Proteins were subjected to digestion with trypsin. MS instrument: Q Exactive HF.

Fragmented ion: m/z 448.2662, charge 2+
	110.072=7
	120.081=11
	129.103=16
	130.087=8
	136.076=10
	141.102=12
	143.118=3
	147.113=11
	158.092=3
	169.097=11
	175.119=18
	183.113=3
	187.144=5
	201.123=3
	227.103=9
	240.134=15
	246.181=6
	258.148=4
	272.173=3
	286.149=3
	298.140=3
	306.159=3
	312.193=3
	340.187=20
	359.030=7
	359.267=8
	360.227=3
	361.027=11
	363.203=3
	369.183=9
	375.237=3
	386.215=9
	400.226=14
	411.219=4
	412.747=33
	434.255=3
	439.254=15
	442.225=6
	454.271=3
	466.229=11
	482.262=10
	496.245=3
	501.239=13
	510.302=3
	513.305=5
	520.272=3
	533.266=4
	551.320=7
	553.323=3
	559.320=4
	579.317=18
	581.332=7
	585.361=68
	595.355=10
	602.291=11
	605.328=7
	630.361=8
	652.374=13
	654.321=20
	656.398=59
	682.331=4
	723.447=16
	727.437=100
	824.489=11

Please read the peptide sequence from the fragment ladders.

The precursor ion at m/z 448.2662 carries charge 2+, so its neutral mass is 894.518 Da.

y series, read from the C-terminus, beginning at water plus a proton (19.018):
y1 147.113: +128.095 = K
y2 246.181: +99.068 = V
y3 359.267: +113.086 = L/I
y5 585.361: +226.094 = a gap that may be E + P (this step gives no order)
y6 656.398: +71.037 = A
y7 727.437: +71.039 = A
y8 824.489: +97.052 = P
Spacing between the final y ion and MH+: 71.04 = A

Series: b; read from: N-terminus; start: a proton (1.007):
b2 169.097: +168.090 = a gap that may be A + P (this step gives no order)
b3 240.134: +71.037 = A

From these steps alone: APAA[226.094]LVK. Leu and Ile weigh the same, so both are written L.

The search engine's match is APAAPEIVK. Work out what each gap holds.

PE accounts for the 226.094 gap (calc. 226.095).
Whole peptide: calculated 894.517 Da, measured 894.518.

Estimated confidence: high
Fragment assignments: 727.437: y7, 585.361: y5, 656.398: y6, 412.747: y8 2+, 340.187: int. PEI, 579.317: int. PAAPEI, 129.103: y1-H2O, 240.134: b3, 439.254: int. PEIV, 141.102: a2, 466.229: int. PAAPE, 169.097: b2, 147.113: y1, 824.489: y8, 227.103: int. PE, 130.087: y1-NH3, 359.267: y3, 246.181: y2, 298.140: int. APE